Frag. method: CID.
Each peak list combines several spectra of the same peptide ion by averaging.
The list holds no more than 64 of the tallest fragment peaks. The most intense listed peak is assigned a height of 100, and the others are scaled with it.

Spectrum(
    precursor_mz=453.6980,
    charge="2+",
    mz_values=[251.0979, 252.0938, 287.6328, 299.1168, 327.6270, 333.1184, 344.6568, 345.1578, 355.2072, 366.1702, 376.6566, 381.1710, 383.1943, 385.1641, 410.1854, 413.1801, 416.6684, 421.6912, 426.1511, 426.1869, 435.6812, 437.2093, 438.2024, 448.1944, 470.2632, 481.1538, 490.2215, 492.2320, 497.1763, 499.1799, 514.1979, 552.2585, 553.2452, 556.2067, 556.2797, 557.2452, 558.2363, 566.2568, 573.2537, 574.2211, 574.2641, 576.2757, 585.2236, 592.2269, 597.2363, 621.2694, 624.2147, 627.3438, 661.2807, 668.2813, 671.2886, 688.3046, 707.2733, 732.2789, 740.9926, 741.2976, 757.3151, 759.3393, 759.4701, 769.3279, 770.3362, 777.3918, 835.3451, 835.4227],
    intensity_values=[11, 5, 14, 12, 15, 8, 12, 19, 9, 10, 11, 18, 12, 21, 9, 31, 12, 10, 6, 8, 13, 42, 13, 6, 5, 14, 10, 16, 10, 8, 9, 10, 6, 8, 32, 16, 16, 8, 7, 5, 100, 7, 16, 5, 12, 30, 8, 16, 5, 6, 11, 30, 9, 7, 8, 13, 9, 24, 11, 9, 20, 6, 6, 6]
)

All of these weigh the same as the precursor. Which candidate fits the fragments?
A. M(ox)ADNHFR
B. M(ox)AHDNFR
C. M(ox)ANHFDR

C (M(ox)ANHFDR). Count the b and y ions that match: 5 for A, 5 for B and 8 for C.

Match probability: 99%
Peak identities: {"y(4)(2+)": 287.6328, "b(3)": 333.1184, "y(5)(2+)": 344.6568, "precursor-CH4SO(2+)": 421.6912, "y(3)": 437.2093, "NHFD internal": 514.1979, "b(5)-CH4SO": 553.2452, "y(4)-NH3": 557.2452, "y(4)": 574.2641, "y(5)-NH3": 671.2886, "y(5)": 688.3046, "b(6)": 732.2789, "y(6)": 759.3393}